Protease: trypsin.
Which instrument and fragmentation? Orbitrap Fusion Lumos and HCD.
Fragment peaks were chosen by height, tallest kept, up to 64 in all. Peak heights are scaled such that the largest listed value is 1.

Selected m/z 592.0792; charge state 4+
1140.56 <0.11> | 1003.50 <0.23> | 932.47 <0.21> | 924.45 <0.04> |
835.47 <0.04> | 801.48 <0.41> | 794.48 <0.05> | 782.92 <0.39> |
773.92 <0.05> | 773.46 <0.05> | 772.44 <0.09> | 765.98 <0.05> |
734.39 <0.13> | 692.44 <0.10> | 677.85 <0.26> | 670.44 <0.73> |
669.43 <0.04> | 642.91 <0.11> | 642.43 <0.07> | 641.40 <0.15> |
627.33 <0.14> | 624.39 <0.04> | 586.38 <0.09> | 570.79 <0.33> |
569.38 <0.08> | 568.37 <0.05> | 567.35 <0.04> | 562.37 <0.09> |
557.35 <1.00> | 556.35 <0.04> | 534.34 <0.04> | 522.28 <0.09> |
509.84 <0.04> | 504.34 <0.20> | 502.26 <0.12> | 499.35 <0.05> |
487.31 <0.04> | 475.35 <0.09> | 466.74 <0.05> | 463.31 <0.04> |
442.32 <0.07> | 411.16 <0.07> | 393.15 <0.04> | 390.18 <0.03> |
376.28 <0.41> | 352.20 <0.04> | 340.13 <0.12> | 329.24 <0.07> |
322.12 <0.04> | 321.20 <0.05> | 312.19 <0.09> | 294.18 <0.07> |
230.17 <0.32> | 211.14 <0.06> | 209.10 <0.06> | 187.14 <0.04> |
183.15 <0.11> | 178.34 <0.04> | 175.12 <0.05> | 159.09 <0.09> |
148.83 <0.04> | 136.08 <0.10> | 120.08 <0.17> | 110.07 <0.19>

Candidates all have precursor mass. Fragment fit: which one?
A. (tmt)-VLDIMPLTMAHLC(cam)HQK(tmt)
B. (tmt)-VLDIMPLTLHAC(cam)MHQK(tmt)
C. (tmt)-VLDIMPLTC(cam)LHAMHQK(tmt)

B = (tmt)-VLDIMPLTLHAC(cam)MHQK(tmt). Tally of matched b and y ions: 14 for A, 21 for B and 15 for C.

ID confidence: 0.99
Ion assignments: 110.07 -> immonium H; 183.15 -> internal PL-28; 209.10 -> internal HA; 211.14 -> internal PL; 230.17 -> whole tag; 294.18 -> internal PLT-18; 312.19 -> internal PLT; 321.20 -> y3^2; 329.24 -> b1; 352.20 -> internal TLH; 376.28 -> y1; 442.32 -> b2; 466.74 -> y5^2; 487.31 -> y2-17; 502.26 -> y6^2; 504.34 -> y2; 522.28 -> y11^3; 557.35 -> b3; 570.79 -> y7^2; 627.33 -> y8^2; 641.40 -> y3; 670.44 -> b4; 677.85 -> y9^2; 734.39 -> y10^2; 772.44 -> y4; 773.92 -> y11-18^2; 782.92 -> y11^2; 801.48 -> b5; 932.47 -> y5; 1003.50 -> y6; 1140.56 -> y7